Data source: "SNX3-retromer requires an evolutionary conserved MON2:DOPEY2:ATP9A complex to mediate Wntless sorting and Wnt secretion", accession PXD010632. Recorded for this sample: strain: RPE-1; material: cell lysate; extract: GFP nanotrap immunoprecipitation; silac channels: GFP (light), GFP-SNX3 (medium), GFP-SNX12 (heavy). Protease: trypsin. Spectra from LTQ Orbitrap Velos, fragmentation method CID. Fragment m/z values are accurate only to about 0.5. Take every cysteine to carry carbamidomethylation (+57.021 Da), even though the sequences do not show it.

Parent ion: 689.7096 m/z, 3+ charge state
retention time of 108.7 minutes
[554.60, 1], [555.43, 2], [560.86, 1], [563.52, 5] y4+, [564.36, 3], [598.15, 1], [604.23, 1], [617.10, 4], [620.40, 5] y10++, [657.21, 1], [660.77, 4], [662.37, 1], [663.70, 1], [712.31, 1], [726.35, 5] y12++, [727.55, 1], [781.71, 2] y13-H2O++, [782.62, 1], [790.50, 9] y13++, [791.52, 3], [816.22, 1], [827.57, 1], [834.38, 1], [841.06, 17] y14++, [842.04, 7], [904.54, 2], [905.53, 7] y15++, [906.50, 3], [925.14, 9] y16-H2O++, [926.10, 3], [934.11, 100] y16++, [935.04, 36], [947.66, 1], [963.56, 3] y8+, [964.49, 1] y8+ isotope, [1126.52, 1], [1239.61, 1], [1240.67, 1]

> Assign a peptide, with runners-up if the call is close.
{"SLGETQLVLYGDVEELK[Label:13C(6)15N(2)]R[Label:13C(6)15N(4)]": 0.99}

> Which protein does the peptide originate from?
Cytoskeleton-associated protein 4 (CKAP4, Q07065), residues 474 to 491.

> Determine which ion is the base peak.
Peak at m/z 934.11, assigned y16++: the last 16 residues (GETQLVLYGDVEELKR), charge 2+.